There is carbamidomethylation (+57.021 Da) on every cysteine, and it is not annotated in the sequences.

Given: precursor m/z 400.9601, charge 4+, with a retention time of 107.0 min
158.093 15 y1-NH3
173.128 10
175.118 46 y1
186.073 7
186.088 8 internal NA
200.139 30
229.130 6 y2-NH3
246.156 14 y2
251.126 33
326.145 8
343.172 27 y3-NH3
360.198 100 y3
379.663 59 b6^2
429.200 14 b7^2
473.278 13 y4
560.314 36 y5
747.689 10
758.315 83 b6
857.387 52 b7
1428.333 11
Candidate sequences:
1. GHRYEDVLASINAR [0.99]
Modified residues: none
Formula: C68H109N23O22
Theoretical neutral mass: 1599.8118 Da
Explained intensity: 81%
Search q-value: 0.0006
Order taken from the database: G1-D6, L8-A9

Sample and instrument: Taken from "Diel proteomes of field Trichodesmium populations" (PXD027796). Recorded for this sample: organism: Trichodesmium; material: colonies of mixed morphology; setting: open ocean surface, subtropical Atlantic; extract: SDS protein extract, tryptic digest. The protein sample was treated with trypsin for digestion. Mass spectrometer used: Q Exactive HF.